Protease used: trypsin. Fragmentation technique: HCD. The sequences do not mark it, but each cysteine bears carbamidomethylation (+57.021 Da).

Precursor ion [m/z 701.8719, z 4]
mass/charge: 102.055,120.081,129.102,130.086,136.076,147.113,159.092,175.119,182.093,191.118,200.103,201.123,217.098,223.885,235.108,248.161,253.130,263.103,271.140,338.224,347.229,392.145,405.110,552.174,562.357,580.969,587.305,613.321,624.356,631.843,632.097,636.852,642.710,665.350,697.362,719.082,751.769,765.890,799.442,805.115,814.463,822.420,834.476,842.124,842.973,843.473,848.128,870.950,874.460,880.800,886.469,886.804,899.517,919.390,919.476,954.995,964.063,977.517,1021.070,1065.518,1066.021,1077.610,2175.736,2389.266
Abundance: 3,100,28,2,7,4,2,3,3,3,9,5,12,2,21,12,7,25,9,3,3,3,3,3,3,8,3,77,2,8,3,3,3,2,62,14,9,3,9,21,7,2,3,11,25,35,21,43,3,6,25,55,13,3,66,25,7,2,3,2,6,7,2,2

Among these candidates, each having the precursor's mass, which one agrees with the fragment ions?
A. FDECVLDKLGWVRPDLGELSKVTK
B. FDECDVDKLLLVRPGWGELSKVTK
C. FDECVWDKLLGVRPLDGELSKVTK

Answer: A
Counting the matched b and y ions gives 19 for A, 14 for B and 15 for C.

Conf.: confident
Peak identities: imm E = 102.055; imm F = 120.081; y1-H2O = 129.102; y1-NH3 = 130.086; y1 = 147.113; imm W = 159.092; int. LS = 201.123; a2 = 235.108; y2 = 248.161; b2 = 263.103; y6^2+ = 338.224; y3 = 347.229; b3 = 392.145; int. DEC = 405.110; b4 = 552.174; y5 = 562.357; y17^3+ = 642.710; precursor-H2O^4+ = 697.362; y20^3+ = 751.769; y21^3+ = 805.115; y14^2+ = 814.463; y15^2+ = 842.973; y15^2+ isotope = 843.473; y22^3+ = 848.128; y23^3+ = 886.469; y23^3+ isotope = 886.804; y16^2+ = 899.517; y18^2+ = 1021.070; b18^2+ = 1065.518; y19^2+ = 1077.610